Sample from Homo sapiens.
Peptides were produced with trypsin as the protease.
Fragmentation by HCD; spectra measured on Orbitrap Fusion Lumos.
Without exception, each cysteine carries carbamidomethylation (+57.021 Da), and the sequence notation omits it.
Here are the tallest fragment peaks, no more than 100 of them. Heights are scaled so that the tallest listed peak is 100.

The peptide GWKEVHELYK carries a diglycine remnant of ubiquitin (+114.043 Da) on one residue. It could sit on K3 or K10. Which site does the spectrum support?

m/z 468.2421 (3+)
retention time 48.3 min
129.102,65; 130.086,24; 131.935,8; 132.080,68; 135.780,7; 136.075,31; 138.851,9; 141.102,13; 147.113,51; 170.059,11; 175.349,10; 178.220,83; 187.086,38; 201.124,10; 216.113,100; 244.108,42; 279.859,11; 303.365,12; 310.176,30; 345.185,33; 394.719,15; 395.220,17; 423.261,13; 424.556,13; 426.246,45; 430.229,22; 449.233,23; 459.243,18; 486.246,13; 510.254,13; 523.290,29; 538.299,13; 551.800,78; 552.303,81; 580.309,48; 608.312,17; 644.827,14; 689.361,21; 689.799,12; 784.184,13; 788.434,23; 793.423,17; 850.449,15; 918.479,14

When tested against y1 at 147.113, y5^2+ at 345.185 and y4 at 552.303, the placement at K3 holds and the placement at K10 does not. The residue carrying it is K3: GWK(gg)EVHELYK.

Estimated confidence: high, 99%
Assignments:
| m/z | ion |
|---|---|
| 129.10 | y1-H2O |
| 130.09 | y1-NH3 |
| 136.08 | imm(Y) |
| 147.11 | y1 |
| 216.11 | a2 |
| 244.11 | b2 |
| 310.18 | y2 |
| 345.19 | y5^2+ |
| 394.72 | y6^2+ |
| 423.26 | y3 |
| 449.23 | y9^3+ |
| 459.24 | y7^2+ |
| 486.25 | b3 |
| 552.30 | y4 |
| 580.31 | y8^2+ |
| 608.31 | internal-K(gg)EVH |
| 689.36 | y5 |
| 788.43 | y6 |